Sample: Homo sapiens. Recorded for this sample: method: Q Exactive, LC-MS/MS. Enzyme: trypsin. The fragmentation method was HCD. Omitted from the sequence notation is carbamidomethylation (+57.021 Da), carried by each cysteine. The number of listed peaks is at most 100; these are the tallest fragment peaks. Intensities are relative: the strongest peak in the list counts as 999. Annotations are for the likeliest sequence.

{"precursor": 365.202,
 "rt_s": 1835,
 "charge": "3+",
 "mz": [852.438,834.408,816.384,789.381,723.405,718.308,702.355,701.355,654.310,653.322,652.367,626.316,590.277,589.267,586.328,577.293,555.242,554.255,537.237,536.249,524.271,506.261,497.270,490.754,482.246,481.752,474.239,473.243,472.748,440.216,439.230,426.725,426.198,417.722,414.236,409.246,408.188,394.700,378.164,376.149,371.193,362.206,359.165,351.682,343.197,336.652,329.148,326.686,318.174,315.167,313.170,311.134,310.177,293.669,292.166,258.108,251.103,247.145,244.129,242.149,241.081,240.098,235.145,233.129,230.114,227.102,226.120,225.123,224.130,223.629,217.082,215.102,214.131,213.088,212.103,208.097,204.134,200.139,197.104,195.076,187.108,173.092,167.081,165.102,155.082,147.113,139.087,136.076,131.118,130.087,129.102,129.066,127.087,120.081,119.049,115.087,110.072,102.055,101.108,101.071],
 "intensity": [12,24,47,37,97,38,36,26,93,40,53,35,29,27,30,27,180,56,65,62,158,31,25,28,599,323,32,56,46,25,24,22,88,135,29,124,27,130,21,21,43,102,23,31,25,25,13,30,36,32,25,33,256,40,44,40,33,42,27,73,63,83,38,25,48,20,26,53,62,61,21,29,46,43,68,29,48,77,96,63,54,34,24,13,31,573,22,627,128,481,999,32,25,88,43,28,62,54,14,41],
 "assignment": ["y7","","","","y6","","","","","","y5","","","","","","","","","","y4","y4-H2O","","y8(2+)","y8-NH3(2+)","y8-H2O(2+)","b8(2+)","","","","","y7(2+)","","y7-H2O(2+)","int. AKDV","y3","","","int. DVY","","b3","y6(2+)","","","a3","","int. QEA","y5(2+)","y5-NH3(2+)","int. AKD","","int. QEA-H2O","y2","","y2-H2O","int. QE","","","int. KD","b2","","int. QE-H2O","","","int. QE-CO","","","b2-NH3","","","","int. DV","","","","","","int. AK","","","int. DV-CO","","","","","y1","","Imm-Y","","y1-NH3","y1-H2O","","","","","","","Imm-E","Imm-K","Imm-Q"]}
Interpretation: IQEAKDVYK
Certainty: confident
Modifications: none
Elemental formula: C49H80N12O16
Intensity explained: 67%
Backbone bonds with an ion: 8 of 8
From protein: Nicotinamide phosphoribosyltransferase (NAMPT, P43490)
Species: Homo sapiens
Precursor neutral mass: 1092.584 Da
Stretches of unproven order: none